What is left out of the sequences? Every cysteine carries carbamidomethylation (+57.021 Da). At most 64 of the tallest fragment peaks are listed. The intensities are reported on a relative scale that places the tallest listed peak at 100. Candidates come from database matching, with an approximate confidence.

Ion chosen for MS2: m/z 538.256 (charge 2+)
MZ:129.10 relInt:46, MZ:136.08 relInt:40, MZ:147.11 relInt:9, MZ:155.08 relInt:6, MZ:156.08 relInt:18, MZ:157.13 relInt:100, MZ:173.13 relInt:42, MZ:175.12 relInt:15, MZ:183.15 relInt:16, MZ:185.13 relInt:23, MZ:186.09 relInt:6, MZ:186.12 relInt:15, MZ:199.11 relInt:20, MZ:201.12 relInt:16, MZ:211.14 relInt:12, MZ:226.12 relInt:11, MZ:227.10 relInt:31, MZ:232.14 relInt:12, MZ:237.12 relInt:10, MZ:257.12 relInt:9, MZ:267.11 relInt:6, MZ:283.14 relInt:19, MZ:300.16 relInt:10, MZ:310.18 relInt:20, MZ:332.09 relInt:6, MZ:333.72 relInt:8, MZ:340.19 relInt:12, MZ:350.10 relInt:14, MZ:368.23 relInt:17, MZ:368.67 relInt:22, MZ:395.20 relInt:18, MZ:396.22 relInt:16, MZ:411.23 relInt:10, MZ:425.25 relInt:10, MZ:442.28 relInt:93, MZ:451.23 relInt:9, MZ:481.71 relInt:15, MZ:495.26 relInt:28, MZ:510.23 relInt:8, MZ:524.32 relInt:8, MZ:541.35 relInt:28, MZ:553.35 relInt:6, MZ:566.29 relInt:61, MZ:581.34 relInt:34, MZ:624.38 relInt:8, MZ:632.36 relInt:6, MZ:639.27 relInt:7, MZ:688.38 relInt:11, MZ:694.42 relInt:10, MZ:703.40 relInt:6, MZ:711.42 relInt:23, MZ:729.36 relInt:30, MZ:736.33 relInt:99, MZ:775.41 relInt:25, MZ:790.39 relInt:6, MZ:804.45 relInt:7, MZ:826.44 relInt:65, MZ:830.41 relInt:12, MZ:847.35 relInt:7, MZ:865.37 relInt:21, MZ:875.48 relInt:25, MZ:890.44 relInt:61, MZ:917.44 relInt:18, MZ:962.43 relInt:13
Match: LPEPEDYGR [0.99]
Mods: none
Theoretical neutral mass: 1074.4982 Da
Explained intensity: 23%
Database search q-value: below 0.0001
Precursor neutral mass: 1074.497 Da
Labelled peaks:
MZ:129.10 relInt:46 label:none, MZ:136.08 relInt:40 label:imm. Y, MZ:147.11 relInt:9 label:none, MZ:155.08 relInt:6 label:none, MZ:156.08 relInt:18 label:none, MZ:157.13 relInt:100 label:none, MZ:173.13 relInt:42 label:none, MZ:175.12 relInt:15 label:y_1, MZ:183.15 relInt:16 label:a_2, MZ:185.13 relInt:23 label:none, MZ:186.09 relInt:6 label:none, MZ:186.12 relInt:15 label:none, MZ:199.11 relInt:20 label:none, MZ:201.12 relInt:16 label:none, MZ:211.14 relInt:12 label:b_2, MZ:226.12 relInt:11 label:none, MZ:227.10 relInt:31 label:none, MZ:232.14 relInt:12 label:y_2, MZ:237.12 relInt:10 label:none, MZ:257.12 relInt:9 label:none, MZ:267.11 relInt:6 label:none, MZ:283.14 relInt:19 label:none, MZ:300.16 relInt:10 label:none, MZ:310.18 relInt:20 label:none, MZ:332.09 relInt:6 label:none, MZ:333.72 relInt:8 label:none, MZ:340.19 relInt:12 label:b_3, MZ:350.10 relInt:14 label:none, MZ:368.23 relInt:17 label:none, MZ:368.67 relInt:22 label:y_6++, MZ:395.20 relInt:18 label:y_3, MZ:396.22 relInt:16 label:none, MZ:411.23 relInt:10 label:none, MZ:425.25 relInt:10 label:none, MZ:442.28 relInt:93 label:none, MZ:451.23 relInt:9 label:none, MZ:481.71 relInt:15 label:y_8++, MZ:495.26 relInt:28 label:none, MZ:510.23 relInt:8 label:y_4, MZ:524.32 relInt:8 label:none, MZ:541.35 relInt:28 label:none, MZ:553.35 relInt:6 label:none, MZ:566.29 relInt:61 label:none, MZ:581.34 relInt:34 label:none, MZ:624.38 relInt:8 label:none, MZ:632.36 relInt:6 label:none, MZ:639.27 relInt:7 label:y_5, MZ:688.38 relInt:11 label:none, MZ:694.42 relInt:10 label:none, MZ:703.40 relInt:6 label:none, MZ:711.42 relInt:23 label:none, MZ:729.36 relInt:30 label:none, MZ:736.33 relInt:99 label:y_6, MZ:775.41 relInt:25 label:none, MZ:790.39 relInt:6 label:none, MZ:804.45 relInt:7 label:none, MZ:826.44 relInt:65 label:none, MZ:830.41 relInt:12 label:none, MZ:847.35 relInt:7 label:y_7-H2O, MZ:865.37 relInt:21 label:y_7, MZ:875.48 relInt:25 label:none, MZ:890.44 relInt:61 label:none, MZ:917.44 relInt:18 label:none, MZ:962.43 relInt:13 label:y_8
Likely also present: AIDSM[Oxidation]VPIGR [z=2] - 185.13 -> b_2 | 300.16 -> b_3 | 442.28 -> y_4 | 541.35 -> y_5 | 688.38 -> y_6 | 775.41 -> y_7 | 890.44 -> y_8

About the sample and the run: Source species: Moorella thermoacetica ATCC 39073. Conditions of this sample: strain: ATCC 39073. Protease used: trypsin. Run on Orbitrap Fusion Lumos, fragmented with HCD.